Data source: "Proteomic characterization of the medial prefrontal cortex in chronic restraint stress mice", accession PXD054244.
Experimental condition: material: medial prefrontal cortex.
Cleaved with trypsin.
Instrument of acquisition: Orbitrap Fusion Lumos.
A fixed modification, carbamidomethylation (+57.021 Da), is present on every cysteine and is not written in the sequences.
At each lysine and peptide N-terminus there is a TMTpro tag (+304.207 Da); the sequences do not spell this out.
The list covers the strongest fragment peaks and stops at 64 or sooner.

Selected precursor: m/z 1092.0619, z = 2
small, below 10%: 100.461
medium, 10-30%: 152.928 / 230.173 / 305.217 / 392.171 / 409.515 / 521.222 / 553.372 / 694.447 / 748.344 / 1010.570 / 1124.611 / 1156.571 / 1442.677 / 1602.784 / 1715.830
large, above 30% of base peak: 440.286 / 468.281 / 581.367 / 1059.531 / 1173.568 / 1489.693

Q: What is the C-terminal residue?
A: That is arginine (R).

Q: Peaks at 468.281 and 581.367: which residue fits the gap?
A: The gap equals 113.086 and corresponds to leucine or isoleucine (L/I), which has a residue mass of 113.084.

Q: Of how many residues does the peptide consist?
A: A total of 17 residues.

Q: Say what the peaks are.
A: 392.17: y3, 521.22: y4, 748.34: y6, 1059.53: y9, 1173.57: y10, 1489.69: y14, 1602.78: y15, 1715.83: y16, 468.28: b1, 581.37: b2, 694.45: b3, 1010.57: b7, 1124.61: b8, 1156.57: y10-NH3, 440.29: a1, 553.37: a2, 305.22: intact tag

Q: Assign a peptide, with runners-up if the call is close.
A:
* YLIGSGDNPTIVQEGCR, 99%

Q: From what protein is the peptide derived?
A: Ankyrin repeat and LEM domain-containing protein 2 (Ankle2, Q6P1H6), residues 343 to 359.

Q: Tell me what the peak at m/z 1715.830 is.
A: mz=1715.830; ion=y16; description=the last 16 residues (LIGSGDNPTIVQEGCR), charge 1+

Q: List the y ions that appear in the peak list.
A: y3, y4, y6, y9, y10, y14, y15 and y16.